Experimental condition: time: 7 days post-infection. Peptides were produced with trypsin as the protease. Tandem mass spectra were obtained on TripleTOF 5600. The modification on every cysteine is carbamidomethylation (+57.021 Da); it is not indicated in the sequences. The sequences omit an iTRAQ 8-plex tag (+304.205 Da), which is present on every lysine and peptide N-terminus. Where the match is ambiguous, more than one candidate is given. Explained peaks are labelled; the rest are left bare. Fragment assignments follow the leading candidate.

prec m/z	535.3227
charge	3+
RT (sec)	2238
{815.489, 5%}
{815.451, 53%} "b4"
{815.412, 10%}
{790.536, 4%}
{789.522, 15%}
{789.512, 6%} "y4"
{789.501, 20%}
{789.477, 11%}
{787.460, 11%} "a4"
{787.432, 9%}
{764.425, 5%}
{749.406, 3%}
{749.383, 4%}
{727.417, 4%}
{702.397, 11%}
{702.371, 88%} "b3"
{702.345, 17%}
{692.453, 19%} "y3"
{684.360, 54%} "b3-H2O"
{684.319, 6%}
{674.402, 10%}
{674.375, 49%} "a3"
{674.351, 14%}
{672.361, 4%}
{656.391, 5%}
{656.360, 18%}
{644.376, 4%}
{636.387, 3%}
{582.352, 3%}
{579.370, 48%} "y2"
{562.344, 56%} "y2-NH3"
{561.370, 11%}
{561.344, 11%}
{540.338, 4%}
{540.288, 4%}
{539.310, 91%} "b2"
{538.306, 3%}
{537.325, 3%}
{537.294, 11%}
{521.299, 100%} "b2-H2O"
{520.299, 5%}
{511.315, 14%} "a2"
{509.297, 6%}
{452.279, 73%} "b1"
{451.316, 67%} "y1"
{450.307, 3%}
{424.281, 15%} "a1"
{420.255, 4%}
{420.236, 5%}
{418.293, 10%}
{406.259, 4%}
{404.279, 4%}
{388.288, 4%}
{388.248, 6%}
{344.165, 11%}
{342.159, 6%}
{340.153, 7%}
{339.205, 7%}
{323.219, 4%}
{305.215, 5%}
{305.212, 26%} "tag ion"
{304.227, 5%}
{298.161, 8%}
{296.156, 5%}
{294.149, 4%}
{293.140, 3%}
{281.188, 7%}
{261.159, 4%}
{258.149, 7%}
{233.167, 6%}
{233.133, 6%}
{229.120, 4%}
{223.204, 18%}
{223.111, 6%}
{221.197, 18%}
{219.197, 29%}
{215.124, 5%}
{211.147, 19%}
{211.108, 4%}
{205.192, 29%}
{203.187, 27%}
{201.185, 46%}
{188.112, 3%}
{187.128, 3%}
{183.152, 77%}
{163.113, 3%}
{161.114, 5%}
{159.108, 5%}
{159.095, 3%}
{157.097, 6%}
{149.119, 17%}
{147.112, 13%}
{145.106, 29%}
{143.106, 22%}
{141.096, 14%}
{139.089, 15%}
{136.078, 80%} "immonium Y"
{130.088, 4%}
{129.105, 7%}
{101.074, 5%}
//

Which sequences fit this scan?
FSYLPIQK
Confidence: 99%

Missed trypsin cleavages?
No.